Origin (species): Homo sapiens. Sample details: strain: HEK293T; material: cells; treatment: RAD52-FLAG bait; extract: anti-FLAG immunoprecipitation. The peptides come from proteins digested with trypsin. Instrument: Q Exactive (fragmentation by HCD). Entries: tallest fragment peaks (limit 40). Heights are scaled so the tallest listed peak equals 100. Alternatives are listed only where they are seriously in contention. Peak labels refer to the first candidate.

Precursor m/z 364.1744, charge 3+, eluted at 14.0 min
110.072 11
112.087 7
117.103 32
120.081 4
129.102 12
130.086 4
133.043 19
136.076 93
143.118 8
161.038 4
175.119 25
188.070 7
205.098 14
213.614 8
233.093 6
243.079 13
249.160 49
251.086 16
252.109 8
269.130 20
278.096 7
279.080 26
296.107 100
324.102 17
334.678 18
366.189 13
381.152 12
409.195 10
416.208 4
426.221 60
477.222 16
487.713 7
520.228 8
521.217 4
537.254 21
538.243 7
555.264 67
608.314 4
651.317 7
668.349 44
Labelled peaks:
int. C[Carbamidomethyl]Y-CO 296.11
Y immonium 136.08
y4 555.26
y3 426.22
y5 668.35
y1 175.12
y4-H2O 537.25
y4-H2O++ 269.13
C(cam) immonium 133.04
y5++ 334.68
int. C[Carbamidomethyl]Y 324.10
y3-NH3++ 205.10
int. EGH[Carbamidomethyl] 381.15
H immonium 110.07
y3-NH3 409.20
int. GH[Carbamidomethyl] 252.11
y3++ 213.61
y5-NH3 651.32
y7-NH3++ 487.71
y4-NH3 538.24
R-NH3 immonium 112.09
y6++ 416.21
Peptide: VC[Carbamidomethyl]YIEGH[Carbamidomethyl]R (0.75)